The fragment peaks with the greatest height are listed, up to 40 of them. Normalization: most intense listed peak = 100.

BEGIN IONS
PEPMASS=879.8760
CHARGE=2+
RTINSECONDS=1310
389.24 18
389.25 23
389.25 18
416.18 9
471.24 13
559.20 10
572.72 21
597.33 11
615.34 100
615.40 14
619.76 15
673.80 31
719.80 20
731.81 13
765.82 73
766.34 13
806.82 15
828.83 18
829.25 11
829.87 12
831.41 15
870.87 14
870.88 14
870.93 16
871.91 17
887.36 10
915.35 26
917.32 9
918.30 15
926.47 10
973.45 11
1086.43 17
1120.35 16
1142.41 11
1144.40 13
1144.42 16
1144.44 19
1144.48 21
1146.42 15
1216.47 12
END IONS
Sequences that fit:
1) LDADKY[Phospho]ENDPELEK (confidence 0.99)
Molecular formula: C72H112N17O32P
Monoisotopic mass: 1757.7397 Da
Mass error: -1.3 ppm
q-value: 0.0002
Protein: Acireductone dioxygenase (ADI1, Q9BV57)
Species: Homo sapiens
Residues whose order the peaks leave open: L1-D2, A3-K5, N8-D9, P10-E11, L12-E13
Fragment ions: 389.24 = y3 | 615.34 = y5 | 973.45 = y8 | 1216.47 = y9 | 765.82 = y12++ | 915.35 = b7 | 1144.42 = b9 | 572.72 = b9++ | 806.82 = b13++ | 597.33 = y5-H2O | 870.87 = p-H2O++

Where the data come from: The sample was sourced from Homo sapiens. Sample details: strain: HEK293T; material: cell lysate; extract: TiO2 phosphopeptide enrichment. Proteolysis was carried out with trypsin.